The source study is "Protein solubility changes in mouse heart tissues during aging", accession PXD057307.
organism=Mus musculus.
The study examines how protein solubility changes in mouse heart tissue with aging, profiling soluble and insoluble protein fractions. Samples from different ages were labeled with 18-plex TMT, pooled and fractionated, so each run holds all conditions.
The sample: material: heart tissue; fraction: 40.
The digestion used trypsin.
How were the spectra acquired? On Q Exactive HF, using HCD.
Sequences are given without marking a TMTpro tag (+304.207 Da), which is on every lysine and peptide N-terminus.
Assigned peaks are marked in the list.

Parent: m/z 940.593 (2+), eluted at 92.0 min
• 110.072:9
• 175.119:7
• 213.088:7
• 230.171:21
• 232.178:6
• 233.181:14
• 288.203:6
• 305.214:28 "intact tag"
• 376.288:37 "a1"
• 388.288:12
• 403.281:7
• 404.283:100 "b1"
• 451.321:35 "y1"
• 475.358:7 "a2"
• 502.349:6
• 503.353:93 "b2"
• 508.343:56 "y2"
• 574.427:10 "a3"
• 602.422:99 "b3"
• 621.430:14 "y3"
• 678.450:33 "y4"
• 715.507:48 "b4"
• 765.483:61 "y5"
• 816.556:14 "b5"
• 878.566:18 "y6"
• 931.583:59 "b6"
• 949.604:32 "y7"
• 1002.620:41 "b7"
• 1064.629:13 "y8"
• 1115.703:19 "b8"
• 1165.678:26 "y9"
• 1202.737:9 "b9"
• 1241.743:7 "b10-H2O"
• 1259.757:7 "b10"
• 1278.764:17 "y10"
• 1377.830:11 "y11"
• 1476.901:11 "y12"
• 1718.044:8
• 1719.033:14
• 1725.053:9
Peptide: VVVITDAISGLGK
Estimated probability: 99%
Other contenders: n/a
Elemental formula: C73[13C]14H152N16[15N]4O24
Calculated mass: 1879.1639 Da
Intensity explained: 88%
Backbone bonds with an ion: 12 of 12
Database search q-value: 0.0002
From protein: Dehydrogenase/reductase SDR family member 7C (Dhrs7c, Q8CHS7)
Precursor neutral mass: 1879.171 Da
Order not shown by the fragments: none